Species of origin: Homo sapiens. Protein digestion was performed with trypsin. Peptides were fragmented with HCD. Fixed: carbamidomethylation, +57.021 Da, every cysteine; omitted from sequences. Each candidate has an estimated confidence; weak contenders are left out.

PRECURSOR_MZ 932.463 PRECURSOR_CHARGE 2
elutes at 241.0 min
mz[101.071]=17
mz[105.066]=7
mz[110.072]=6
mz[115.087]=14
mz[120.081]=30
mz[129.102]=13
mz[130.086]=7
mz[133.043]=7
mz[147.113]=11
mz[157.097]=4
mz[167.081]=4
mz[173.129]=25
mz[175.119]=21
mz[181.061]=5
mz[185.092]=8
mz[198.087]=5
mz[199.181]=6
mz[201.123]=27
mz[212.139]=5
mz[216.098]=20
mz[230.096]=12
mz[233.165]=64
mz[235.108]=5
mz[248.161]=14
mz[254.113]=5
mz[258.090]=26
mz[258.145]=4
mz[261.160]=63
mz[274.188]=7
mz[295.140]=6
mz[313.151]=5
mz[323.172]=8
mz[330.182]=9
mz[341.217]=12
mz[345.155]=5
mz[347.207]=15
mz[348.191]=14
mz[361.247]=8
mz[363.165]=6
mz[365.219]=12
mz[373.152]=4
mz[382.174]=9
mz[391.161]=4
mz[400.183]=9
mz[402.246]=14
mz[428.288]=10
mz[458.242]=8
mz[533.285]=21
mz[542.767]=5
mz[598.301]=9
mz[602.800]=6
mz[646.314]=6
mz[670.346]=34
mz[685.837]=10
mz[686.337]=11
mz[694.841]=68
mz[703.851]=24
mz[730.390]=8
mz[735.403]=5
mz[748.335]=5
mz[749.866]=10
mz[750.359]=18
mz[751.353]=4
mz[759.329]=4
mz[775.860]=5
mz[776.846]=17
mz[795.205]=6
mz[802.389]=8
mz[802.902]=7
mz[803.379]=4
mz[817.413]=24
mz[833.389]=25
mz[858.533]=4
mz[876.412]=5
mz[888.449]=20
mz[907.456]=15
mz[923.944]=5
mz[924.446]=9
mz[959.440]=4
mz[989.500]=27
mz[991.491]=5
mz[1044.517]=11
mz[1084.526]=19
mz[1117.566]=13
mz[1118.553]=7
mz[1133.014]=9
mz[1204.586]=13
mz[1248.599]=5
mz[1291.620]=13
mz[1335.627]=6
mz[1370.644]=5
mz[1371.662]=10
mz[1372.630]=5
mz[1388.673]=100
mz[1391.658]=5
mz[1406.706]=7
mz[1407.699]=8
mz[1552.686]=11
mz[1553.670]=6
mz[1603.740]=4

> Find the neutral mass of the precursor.
It is 1862.911 Da, since (m/z − 1.00728) × 2 gives that value.

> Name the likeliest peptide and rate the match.
LFSQPSSQTAFHMQVR, firm, 99%

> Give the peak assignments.
101.071 = immonium Q | 110.072 = immonium H | 120.081 = immonium F | 157.097 = PS-CO internal | 167.081 = PS-H2O internal | 175.119 = y(1) | 185.092 = PS internal | 198.087 = SQ-H2O internal | 216.098 = SQ internal | 233.165 = a(2) | 235.108 = FS internal | 261.160 = b(2) | 274.188 = y(2) | 295.140 = SQP-H2O internal | 313.151 = SQP internal | 330.182 = b(3)-H2O | 345.155 = FSQ-H2O internal | 348.191 = b(3) | 363.165 = FSQ internal | 400.183 = SQPS internal | 402.246 = y(3) | 458.242 = b(4)-H2O | 533.285 = y(4) | 602.800 = y(10)++ | 646.314 = y(11)++ | 670.346 = y(5) | 685.837 = y(12)-H2O++ | 686.337 = y(12)-H2O++ iso1 | 694.841 = y(12)++ | 749.866 = y(13)-H2O++ | 750.359 = y(13)-NH3++ | 802.389 = y(14)++ | 817.413 = y(6) | 888.449 = y(7) | 923.944 = precursor-NH3++ | 924.446 = precursor-NH3++ iso1 | 959.440 = b(9)-NH3 | 989.500 = y(8) | 1117.566 = y(9) | 1204.586 = y(10) | 1291.620 = y(11) | 1388.673 = y(12)

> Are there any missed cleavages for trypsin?
It has none.

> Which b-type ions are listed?
b2 and b3.